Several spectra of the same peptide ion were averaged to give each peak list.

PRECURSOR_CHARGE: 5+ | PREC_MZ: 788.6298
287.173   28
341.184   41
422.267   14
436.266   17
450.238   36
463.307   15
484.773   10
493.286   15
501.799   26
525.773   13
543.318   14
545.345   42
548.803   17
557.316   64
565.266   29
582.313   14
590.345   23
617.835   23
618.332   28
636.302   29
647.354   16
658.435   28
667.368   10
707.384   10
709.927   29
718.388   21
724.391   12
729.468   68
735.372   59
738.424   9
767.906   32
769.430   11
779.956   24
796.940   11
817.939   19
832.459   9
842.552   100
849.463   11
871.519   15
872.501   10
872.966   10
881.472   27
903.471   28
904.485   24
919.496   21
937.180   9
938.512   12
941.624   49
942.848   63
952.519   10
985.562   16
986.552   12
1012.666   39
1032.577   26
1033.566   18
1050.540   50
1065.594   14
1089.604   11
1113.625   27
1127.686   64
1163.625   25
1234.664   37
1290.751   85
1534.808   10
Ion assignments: y6 (647.354), y7 +A (718.388), y9 +NA (903.471), y10 +F (1050.540), y10^2 (525.773), y11 +I (1163.625), y11^2 (582.313), y12 +A (1234.664), y12^2 (617.835), y13^2 +V (667.368), y14^2 +N (724.391), y15 +S (1534.808), y15^2 (767.906), y17^2 +QV (881.472), y28^3 (942.848), b5 (590.345), b8 +PAL (871.519), b8^2 (436.266), b9 +N (985.562), b9^2 (493.286), b10 +Q (1113.625), b10^2 (557.316), b21^2 (1089.604), b22^3 +Q (769.430), y17-NH3^2 (872.966), b9-NH3^2 (484.773), b10-NH3^2 (548.803), TGK internal (287.173), y12^2 isotope (618.332), y9 isotope (904.485), b9 isotope (986.552)
Peptide candidates:
  HQKPVPALNQPGGIVEKEAAIQVSNVAIFNAATGKADR, probability 90%
Intensity explained: 42% | Backbone bonds with an ion: 15 of 37 | Protein: Large ribosomal subunit protein uL24 (rplX, P60624)

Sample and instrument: Sampled organism(s): Escherichia coli. Fragment ions were generated by HCD.